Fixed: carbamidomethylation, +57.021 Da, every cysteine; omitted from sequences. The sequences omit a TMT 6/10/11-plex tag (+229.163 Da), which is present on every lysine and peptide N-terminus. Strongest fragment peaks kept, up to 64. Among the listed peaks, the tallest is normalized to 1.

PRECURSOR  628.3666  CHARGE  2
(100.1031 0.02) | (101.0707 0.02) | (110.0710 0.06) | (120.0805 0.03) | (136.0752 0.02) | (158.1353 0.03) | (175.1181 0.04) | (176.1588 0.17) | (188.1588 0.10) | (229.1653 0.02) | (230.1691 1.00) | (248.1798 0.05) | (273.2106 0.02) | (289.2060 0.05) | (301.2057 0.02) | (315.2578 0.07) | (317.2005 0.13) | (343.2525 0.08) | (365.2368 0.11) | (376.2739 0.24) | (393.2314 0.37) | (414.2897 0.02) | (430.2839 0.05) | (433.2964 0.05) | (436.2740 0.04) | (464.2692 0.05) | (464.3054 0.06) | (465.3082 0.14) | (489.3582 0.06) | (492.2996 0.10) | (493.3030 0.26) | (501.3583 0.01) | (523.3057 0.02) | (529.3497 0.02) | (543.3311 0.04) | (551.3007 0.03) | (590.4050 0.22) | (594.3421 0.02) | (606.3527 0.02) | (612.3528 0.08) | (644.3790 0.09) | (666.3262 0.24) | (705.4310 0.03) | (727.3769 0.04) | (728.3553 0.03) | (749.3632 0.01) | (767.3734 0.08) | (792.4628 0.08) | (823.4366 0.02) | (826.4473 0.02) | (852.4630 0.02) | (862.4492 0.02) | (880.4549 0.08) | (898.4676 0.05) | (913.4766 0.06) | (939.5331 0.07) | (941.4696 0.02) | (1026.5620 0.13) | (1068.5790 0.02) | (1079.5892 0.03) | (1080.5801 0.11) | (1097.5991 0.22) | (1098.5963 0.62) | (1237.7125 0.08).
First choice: SFSDTLK (confident, 99%)
Modified residues: only the fixed ones
Formula: C51[13C]8H96N10[15N]2O17
Theoretical neutral mass: 1254.7225 Da
Error: -3.1 ppm
Explained intensity: 41%
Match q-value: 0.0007
Order taken from the database: none
Marked peaks: y1 (376.2739), y2 (489.3582), y3 (590.4050), y4 (705.4310), y5 (792.4628), y6 (939.5331), b1 (317.2005), b2 (464.2692), b3 (551.3007), b4 (666.3262), b5 (767.3734), b6 (880.4549), b5-H2O (749.3632), b6-H2O (862.4492), a1 (289.2060), a2 (436.2740), a3 (523.3057), a6 (852.4630), immonium F (120.0805), whole tag (230.1691)

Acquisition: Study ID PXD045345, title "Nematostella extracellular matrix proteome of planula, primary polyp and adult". This one is from Nematostella vectensis. Conditions of this sample: material: decellularized mesoglea (extracellular matrix). The digestion used trypsin. These spectra were measured on Q Exactive.